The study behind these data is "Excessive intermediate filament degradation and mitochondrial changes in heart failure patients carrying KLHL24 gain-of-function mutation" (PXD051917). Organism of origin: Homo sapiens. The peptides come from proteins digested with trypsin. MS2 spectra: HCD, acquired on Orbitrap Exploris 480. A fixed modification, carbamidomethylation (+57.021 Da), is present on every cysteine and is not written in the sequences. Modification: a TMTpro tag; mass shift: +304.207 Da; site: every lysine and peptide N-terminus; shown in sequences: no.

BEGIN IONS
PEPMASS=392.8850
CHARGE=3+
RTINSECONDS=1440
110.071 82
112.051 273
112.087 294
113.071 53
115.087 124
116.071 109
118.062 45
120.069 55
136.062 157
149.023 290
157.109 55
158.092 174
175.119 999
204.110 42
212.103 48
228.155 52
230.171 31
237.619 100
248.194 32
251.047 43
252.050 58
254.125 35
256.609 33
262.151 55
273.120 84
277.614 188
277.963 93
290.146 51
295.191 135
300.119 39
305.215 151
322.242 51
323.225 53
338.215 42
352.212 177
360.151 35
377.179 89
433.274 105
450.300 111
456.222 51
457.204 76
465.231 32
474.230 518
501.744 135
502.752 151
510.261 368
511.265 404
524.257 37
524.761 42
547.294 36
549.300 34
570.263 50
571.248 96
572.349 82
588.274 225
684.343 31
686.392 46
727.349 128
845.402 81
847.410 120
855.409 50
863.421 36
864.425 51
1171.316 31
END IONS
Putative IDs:
1. QRNPSDR	99%
Formula: C41[13C]7H82N16[15N]2O16 | Monoisotopic mass: 1175.6332 Da | Matched intensity: 50%
Peak identities: immonium R-NH3 (112.09), y1-H2O (157.11), y1-NH3 (158.09), y1 (175.12), NP internal (212.10), y4²⁺ (237.62), y2-NH3 (273.12), y2 (290.15), b2²⁺ (295.19), PSD internal (300.12), tag ion (305.22), b3²⁺ (352.21), y3-NH3 (360.15), y3 (377.18), b1 (433.27), y4-H2O (456.22), y4-NH3 (457.20), y4 (474.23), y5-H2O (570.26), y5-NH3 (571.25), b2-NH3 (572.35), y5 (588.27), b3-NH3 (686.39), y6-NH3 (727.35)